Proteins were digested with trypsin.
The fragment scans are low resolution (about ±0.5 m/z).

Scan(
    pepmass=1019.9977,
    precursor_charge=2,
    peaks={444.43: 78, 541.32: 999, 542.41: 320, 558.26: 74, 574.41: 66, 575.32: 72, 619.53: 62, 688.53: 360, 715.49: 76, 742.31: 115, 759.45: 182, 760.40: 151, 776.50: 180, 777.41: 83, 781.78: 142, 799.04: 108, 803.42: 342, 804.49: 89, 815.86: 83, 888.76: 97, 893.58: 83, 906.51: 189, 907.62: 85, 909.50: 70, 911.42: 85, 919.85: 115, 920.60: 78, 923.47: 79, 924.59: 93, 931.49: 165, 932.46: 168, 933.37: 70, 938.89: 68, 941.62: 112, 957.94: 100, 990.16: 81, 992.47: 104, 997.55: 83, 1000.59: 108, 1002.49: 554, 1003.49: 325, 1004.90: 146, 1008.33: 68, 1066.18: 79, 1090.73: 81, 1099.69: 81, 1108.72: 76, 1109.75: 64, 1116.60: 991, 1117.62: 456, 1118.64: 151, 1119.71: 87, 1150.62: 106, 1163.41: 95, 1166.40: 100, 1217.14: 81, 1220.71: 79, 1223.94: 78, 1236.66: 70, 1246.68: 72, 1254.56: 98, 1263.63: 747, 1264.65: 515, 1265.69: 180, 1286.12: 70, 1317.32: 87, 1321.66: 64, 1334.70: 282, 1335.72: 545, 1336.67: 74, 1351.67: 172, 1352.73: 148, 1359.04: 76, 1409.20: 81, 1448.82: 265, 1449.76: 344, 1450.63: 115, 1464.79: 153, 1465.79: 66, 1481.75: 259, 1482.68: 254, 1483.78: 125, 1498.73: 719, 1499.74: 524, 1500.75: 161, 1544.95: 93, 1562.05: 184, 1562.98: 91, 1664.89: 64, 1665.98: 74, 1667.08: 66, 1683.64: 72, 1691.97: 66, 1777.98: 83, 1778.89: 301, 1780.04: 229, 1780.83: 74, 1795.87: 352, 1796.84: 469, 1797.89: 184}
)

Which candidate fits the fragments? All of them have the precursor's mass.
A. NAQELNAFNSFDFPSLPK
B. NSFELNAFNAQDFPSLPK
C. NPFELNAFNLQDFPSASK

Candidate B, NSFELNAFNAQDFPSLPK.

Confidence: 0.99
Peak assignments: 541.32 is y5; 1116.60 is y10; 1263.63 is y11; 1498.73 is b13; 1002.49 is y9; 1499.74 is b13 iso1; 1264.65 is y11 iso1; 1796.84 is b16 iso1; 1117.62 is y10 iso1; 688.53 is y6; 1795.87 is b16; 803.42 is y7; 1003.49 is y9 iso1; 542.41 is y5 iso1; 1334.70 is y12; 1448.82 is y13; 1481.75 is b13-NH3; 1482.68 is b13-NH3 iso1; 906.51 is b8-NH3; 759.45 is b7-NH3; 776.50 is b7; 1351.67 is b12; 931.49 is y8; 1352.73 is b12 iso1; 804.49 is y7 iso1; 907.62 is b8-NH3 iso1; 777.41 is b7 iso1; 923.47 is b8; 444.43 is y4; 1108.72 is b10; 1246.68 is y11-NH3; 1236.66 is b11; 574.41 is b5-NH3; 1109.75 is b10 iso1; 1664.89 is b15-H2O